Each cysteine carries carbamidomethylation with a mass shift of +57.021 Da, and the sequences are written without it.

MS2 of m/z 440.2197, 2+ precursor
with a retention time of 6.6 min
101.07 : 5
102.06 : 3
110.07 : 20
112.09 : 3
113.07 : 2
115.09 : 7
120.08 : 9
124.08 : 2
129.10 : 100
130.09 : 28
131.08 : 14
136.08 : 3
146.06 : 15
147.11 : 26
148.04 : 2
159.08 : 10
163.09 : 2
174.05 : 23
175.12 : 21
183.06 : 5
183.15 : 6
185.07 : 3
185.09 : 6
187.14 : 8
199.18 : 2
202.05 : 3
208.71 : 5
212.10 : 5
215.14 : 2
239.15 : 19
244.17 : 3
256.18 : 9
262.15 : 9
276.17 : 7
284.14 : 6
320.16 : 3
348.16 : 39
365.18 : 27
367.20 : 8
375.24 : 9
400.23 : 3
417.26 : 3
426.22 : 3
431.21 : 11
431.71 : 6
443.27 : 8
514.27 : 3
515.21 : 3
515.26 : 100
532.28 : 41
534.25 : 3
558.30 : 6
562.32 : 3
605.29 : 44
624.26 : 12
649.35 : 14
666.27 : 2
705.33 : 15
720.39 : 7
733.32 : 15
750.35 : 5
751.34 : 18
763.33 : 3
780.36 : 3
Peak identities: y(1) +K (147.11); y(2) +W[Dioxidation] (365.18); y(5) +SGD (624.26); y(6) +R (780.36); b(2) +VR (256.18); b(4) +SG (400.23); b(5) +D (515.26); b(6) +W[Dioxidation] (733.32); y(1)-H2O (129.10); y(1)-NH3 (130.09); y(2)-NH3 (348.16); y(6)-NH3 (763.33); b(2)-NH3 (239.15); a(6) (705.33); prec-H2O++ (431.21); prec-NH3++ (431.71); immonium R-NH3 (112.09)
Possible identities:
1. VRSGDW[Dioxidation]K, 90%
Monoisotopic mass: 878.4246 Da | Mass error: +0.2 ppm | Bond coverage: 5 of 6 | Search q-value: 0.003

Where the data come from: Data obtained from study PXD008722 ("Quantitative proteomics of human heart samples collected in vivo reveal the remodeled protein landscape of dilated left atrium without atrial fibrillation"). Taxonomy: Homo sapiens. Sample conditions: material: right atrium biopsy; clinical group: mitral valve regurgitation; fraction: 6. Protease for the digest: trypsin. Fragment spectra were generated by HCD and measured on Q Exactive.